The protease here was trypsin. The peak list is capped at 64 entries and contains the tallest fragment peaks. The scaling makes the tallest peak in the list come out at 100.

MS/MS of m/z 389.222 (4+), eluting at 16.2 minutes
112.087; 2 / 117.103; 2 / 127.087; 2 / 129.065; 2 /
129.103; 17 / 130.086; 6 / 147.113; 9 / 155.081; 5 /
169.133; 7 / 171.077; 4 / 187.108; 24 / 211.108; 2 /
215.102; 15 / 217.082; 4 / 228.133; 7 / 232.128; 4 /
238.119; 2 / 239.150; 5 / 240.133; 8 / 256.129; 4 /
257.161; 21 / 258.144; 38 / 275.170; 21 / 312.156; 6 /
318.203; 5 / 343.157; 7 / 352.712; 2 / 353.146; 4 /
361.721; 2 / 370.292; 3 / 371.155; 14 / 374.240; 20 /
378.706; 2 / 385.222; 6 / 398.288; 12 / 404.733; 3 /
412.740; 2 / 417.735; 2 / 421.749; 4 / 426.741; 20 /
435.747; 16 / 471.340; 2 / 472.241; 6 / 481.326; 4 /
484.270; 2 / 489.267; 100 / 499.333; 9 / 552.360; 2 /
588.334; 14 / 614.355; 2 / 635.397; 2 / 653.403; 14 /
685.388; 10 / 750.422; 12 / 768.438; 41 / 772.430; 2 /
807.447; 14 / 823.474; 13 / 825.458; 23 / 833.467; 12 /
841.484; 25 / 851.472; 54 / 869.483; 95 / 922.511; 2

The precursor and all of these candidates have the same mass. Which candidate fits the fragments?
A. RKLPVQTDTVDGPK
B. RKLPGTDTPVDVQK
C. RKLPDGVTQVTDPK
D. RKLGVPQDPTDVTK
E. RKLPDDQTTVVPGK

Answer B: RKLPGTDTPVDVQK.

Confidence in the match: secure
Annotated peaks:
| m/z | ion |
|---|---|
| 147.113 | y1 |
| 275.170 | y2 |
| 374.240 | y3 |
| 489.267 | y4 |
| 588.334 | y5 |
| 685.388 | y6 |
| 398.288 | b3 |
| 552.360 | b5 |
| 653.403 | b6 |
| 768.438 | b7 |
| 869.483 | b8 |
| 129.103 | y1-H2O |
| 130.086 | y1-NH3 |
| 257.161 | y2-H2O |
| 258.144 | y2-NH3 |
| 472.241 | y4-NH3 |
| 635.397 | b6-H2O |
| 318.203 | b6-H2O 2+ |
| 750.422 | b7-H2O |
| 851.472 | b8-H2O |
| 370.292 | a3 |
| 841.484 | a8 |
| 127.087 | internal PG-CO |
| 155.081 | internal PG |
| 187.108 | internal VD-CO |
| 215.102 | internal VD |
| 217.082 | internal TD |
| 228.133 | internal VQ |
| 238.119 | internal PGT-H2O |
| 256.129 | internal PGT |
| 312.156 | internal PVD |
| 371.155 | internal PGTD |
| 112.087 | Imm-R-NH3 |